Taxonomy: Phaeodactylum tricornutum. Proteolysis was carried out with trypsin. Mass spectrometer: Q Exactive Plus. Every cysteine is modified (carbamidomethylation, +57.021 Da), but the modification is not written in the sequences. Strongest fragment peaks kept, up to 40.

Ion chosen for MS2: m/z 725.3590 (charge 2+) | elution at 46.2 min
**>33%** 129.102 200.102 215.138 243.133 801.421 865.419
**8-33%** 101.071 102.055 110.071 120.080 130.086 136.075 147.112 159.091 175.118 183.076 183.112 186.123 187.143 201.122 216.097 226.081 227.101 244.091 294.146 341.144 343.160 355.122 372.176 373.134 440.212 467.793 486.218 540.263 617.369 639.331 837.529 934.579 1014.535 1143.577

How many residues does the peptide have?
12 residues.

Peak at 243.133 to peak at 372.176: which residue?
They sit 129.043 apart, and that matches glutamate (E) (residue mass 129.043).

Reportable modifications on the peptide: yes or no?
Yes, oxidation on M9.

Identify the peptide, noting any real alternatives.
IEENVPEFM[+15.9949]GIR, probability 0.99

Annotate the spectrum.
imm. E (102.055), imm. F (120.080), y1 (175.118), a2 (215.138), b2 (243.133), int. ENV (343.160), int. EEN-H2O (355.122), b3 (372.176), int. EEN (373.134), int. ENVP (440.212), b4 (486.218), y5 (639.331), y7-CH4SO (801.421), y7 (865.419), y9-CH4SO (1014.535), y10-CH4SO (1143.577)

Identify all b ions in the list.
b2, b3 and b4.

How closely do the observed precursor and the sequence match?
The calculated m/z is 725.3558, so the error is +4.5 ppm.